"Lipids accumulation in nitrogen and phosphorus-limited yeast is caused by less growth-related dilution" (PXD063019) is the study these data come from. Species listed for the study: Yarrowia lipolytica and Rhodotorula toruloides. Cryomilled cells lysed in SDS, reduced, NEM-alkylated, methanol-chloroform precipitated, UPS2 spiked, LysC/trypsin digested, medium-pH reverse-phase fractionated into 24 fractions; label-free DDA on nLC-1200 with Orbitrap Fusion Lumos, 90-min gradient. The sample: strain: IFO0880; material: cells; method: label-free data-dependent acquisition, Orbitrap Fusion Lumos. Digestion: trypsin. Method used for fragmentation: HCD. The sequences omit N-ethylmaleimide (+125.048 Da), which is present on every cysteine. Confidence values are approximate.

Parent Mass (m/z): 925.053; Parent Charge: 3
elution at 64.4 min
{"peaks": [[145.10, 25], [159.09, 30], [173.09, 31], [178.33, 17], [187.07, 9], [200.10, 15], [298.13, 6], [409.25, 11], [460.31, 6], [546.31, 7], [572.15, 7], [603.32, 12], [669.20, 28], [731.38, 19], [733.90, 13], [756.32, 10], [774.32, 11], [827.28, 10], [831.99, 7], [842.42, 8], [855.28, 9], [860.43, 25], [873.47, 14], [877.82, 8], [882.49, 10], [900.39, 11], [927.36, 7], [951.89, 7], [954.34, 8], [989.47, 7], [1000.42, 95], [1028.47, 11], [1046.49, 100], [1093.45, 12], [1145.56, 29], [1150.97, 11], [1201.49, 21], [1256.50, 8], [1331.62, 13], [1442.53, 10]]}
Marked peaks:
mz,ion
409.25,y3
546.31,y4
603.32,y5
731.38,y7
860.43,y8
989.47,y9
1046.49,y10
1145.56,y11
1331.62,y12
951.89,y15++
1000.42,y16++
1093.45,y18++
1150.97,y19++
1201.49,y20++
173.09,b2
774.32,b8
1442.53,b12
842.42,y8-H2O
1028.47,y10-H2O
1256.50,y21-H2O++
756.32,b8-H2O
145.10,a2
187.07,internal GE
200.10,internal AQ
572.15,internal CCD
669.20,internal PCCD
855.28,internal PCCDW
159.09,Imm-W
Potential peptides:
1) TAAQTDGEPCCDWVGEEGAGHYVK - secure, 99%
Modified residues: only the fixed ones | Elemental formula: C118H169N31O43S2 | Monoisotopic mass: 2772.1432 Da | Cleavages seen: 15 of 23 | Observed mass: 2772.137 Da | Stretches of unproven order: T1-A2, A3-Q4, G7-E8, C10-D12, G18-A19, Y22-K24